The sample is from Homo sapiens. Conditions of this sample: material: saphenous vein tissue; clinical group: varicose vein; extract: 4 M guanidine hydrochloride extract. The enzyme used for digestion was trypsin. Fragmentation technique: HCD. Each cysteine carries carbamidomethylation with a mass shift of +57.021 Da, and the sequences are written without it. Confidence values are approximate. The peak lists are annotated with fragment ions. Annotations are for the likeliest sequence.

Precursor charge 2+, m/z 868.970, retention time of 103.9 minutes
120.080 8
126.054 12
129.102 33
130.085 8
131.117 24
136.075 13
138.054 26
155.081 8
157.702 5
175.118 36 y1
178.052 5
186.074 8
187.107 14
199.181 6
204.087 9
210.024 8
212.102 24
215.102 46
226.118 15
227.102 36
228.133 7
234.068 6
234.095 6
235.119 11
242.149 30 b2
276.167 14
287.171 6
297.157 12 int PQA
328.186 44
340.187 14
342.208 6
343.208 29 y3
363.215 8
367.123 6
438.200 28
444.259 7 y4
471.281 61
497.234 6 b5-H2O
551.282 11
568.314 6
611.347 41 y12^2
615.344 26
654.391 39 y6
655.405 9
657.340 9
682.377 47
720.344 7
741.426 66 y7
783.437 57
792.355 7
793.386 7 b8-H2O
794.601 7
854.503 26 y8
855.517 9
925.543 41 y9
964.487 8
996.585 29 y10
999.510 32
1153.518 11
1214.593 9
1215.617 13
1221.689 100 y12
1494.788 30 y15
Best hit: LQDGTPQAALSPLTPAR isolated at M+1 (strong)
Theoretical neutral mass: 1734.9264 Da
Backbone bonds with an ion: 10 of 16
Species: Homo sapiens
Neutral mass: 1735.925 Da (M+1 peak)